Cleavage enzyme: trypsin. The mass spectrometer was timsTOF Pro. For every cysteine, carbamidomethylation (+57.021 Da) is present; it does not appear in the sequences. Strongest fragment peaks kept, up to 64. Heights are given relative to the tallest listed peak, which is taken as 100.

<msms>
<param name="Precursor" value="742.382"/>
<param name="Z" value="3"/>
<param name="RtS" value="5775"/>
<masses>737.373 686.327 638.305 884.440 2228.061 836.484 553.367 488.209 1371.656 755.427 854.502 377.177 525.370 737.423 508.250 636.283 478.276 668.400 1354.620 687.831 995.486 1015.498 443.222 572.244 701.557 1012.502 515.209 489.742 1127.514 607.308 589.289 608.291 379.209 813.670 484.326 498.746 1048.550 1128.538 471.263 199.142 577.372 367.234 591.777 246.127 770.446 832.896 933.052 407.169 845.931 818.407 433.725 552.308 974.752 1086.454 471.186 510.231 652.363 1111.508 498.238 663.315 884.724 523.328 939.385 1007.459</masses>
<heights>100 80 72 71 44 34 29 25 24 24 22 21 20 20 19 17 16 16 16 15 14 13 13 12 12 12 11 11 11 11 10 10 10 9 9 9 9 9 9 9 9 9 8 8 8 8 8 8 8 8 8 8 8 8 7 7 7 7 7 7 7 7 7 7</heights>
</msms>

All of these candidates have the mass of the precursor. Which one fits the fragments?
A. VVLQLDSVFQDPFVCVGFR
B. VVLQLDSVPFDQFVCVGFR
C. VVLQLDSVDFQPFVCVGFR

It's B: VVLQLDSVPFDQFVCVGFR. Totals of matched b and y ions: 12 for A, 14 for B and 12 for C.

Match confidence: 99%
Interpreted peaks: 737.37 y(6) | 686.33 y(11)(2+) | 638.31 y(5) | 884.44 y(7) | 836.48 b(8)-H2O | 553.37 b(5) | 488.21 internal PFDQ | 1371.66 y(11) | 755.43 b(7) | 854.50 b(8) | 525.37 a(5) | 737.42 b(7)-H2O | 478.28 y(4) | 668.40 b(6) | 1354.62 y(11)-NH3 | 995.49 y(8)-NH3 | 1012.50 y(8) | 1127.51 y(9) | 379.21 y(3) | 199.14 b(2) | 498.24 y(8)-NH3(2+)